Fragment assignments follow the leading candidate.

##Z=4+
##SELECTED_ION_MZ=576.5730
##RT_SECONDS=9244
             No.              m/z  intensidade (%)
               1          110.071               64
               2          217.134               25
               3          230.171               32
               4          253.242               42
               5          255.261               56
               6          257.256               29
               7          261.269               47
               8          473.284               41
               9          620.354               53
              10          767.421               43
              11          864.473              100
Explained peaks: y5 = 473.28, y6 +F = 620.35, y7 +F = 767.42, y8 +P = 864.47, Imm-H = 110.07, cleaved tag = 230.17
Candidate: [TMT6plex]-AWDK[TMT6plex]EHTLPFFALGGR
Estimated probability: 90%
Share of listed intensity explained: 63%
Cleavages seen: 4 of 15
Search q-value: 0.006
Source protein: Mannosyl-oligosaccharide glucosidase (MGAL_10B082027, A0A8B6FVC7)
Protein positions: 274-289
Taxon: Mytilus galloprovincialis
Neutral mass: 2302.263 Da

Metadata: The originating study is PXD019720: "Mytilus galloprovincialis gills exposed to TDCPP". Sample species: Mytilus galloprovincialis. Experimental condition: run type: fraction series; material: gills; mixed conditions: control, solvent control (acetone) and TDCPP 10 µg/L at 7 and 28 days; extract: high pH reversed-phase peptide fraction; fraction: fraction 8. Digestion of the proteins employed trypsin. The instrument used was LTQ Orbitrap Elite.